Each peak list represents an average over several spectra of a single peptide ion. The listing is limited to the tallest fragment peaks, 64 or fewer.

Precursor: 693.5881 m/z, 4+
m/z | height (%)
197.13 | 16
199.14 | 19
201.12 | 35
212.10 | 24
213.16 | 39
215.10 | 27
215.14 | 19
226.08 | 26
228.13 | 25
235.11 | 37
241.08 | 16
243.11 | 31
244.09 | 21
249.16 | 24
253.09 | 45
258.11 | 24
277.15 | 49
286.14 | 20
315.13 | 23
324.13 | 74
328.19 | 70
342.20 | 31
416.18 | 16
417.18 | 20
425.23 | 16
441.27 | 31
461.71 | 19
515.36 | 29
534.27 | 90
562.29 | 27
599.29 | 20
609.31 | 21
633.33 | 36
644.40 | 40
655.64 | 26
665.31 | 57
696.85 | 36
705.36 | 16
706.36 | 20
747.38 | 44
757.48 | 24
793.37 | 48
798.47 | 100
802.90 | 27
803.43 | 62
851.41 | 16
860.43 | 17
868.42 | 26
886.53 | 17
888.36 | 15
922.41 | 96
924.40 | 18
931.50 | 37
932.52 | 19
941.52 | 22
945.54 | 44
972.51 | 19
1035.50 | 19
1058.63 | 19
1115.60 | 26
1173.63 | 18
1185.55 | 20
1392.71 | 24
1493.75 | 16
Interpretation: DHAPLMQEINQTGGYNDEIEGKLK[Propionamide]
Match confidence: fairly high, 90%
Modified residues: propionamide on K24; Formula: C118H187N33O42S; Calculated monoisotopic mass: 2770.3232 Da; Explained intensity: 26%; Bonds covered: 7 of 23; From protein: ATP synthase subunit alpha (atpA, P0ABB0); Position in protein: 478-501
Interpreted peaks:
- y1-NH3, 201.12
- b2, 253.09
- b3, 324.13
- b8++, 461.71
- b5, 534.27
- internal PLMQE, 599.29
- b6, 665.31
- b7, 793.37
- y14-H2O++, 802.90
- b8, 922.41
- b9, 1035.50

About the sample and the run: Organism of origin: Escherichia coli. Fragmentation by HCD.